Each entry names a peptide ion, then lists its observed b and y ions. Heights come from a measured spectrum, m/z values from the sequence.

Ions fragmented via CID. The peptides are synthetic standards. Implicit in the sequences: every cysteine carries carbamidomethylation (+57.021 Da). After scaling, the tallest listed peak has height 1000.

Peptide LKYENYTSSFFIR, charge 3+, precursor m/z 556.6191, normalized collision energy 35
175.119:58 (y1)
203.128:1 (b3²⁺)
218.139:11 (y3²⁺)
242.186:77 (b2)
267.650:7 (b4²⁺)
288.203:142 (y2)
291.674:116 (y4²⁺)
324.671:8 (b5²⁺)
335.190:105 (y5²⁺)
378.706:138 (y6²⁺)
405.250:22 (b3)
406.203:133 (b6²⁺)
429.229:146 (y7²⁺)
435.271:909 (y3)
456.727:427 (b7²⁺)
500.243:156 (b8²⁺)
510.761:69 (y8²⁺)
534.292:215 (b4)
543.759:166 (b9²⁺)
567.783:23 (y9²⁺)
582.340:625 (y4)
617.293:236 (b10²⁺)
632.304:12 (y10²⁺)
648.335:54 (b5)
669.372:561 (y5)
690.827:112 (b11²⁺)
713.836:139 (y11²⁺)
747.369:101 (b12²⁺)
756.404:1000 (y6)
777.883:20 (y12²⁺)
811.398:196 (b6)
857.452:173 (y7)
912.446:182 (b7)
999.478:89 (b8)
1020.515:2 (y8)
1086.510:56 (b9)
1233.579:5 (b10)

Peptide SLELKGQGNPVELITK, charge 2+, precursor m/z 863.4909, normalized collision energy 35
248.160:20 (y2)
330.166:100 (b3)
361.245:40 (y3)
407.227:3 (b8²⁺)
443.250:88 (b4)
457.271:3 (y8²⁺)
464.248:6 (b9²⁺)
474.329:77 (y4)
512.775:4 (b10²⁺)
549.811:1 (y10²⁺)
562.309:8 (b11²⁺)
571.345:26 (b5)
578.322:5 (y11²⁺)
603.371:53 (y5)
626.830:45 (b12²⁺)
628.366:47 (b6)
642.370:114 (y12²⁺)
683.372:46 (b13²⁺)
698.912:382 (y13²⁺)
702.440:40 (y6)
739.914:29 (b14²⁺)
756.425:119 (b7)
763.433:91 (y14²⁺)
790.438:40 (b15²⁺)
799.492:223 (y7)
813.446:31 (b8)
913.535:73 (y8)
927.489:102 (b9)
970.557:279 (y9)
1024.542:6 (b10)
1098.615:78 (y10)
1123.611:46 (b11)
1155.637:1000 (y11)
1252.653:103 (b12)
1283.732:136 (y12)
1365.737:89 (b13)
1396.816:24 (y13)
1478.821:121 (b14)
1525.858:5 (y14)
1579.869:29 (b15)

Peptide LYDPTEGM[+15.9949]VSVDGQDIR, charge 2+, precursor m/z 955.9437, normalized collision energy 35
288.203:56 (y2)
392.182:17 (b3)
403.230:26 (y3)
445.222:4 (y8²⁺)
489.234:3 (b4)
531.289:11 (y4)
568.274:7 (y10²⁺)
588.310:188 (y5)
590.282:18 (b5)
661.306:8 (y12²⁺)
703.337:223 (y6)
711.830:14 (y13²⁺)
719.325:127 (b6)
760.357:1000 (y14²⁺)
776.346:27 (b7)
802.405:79 (y7)
817.870:414 (y15²⁺)
889.437:407 (y8)
899.402:25 (y16²⁺)
923.382:169 (b8)
988.506:117 (y9)
1022.450:180 (b9)
1109.482:36 (b10)
1135.541:52 (y10)
1192.563:264 (y11)
1208.550:91 (b11)
1321.605:60 (y12)
1323.577:86 (b12)
1380.599:7 (b13)
1422.653:16 (y13)
1508.657:38 (b14)
1519.706:71 (y14)
1623.684:71 (b15)
1634.733:26 (y15)
1736.768:35 (b16)
1797.796:1 (y16)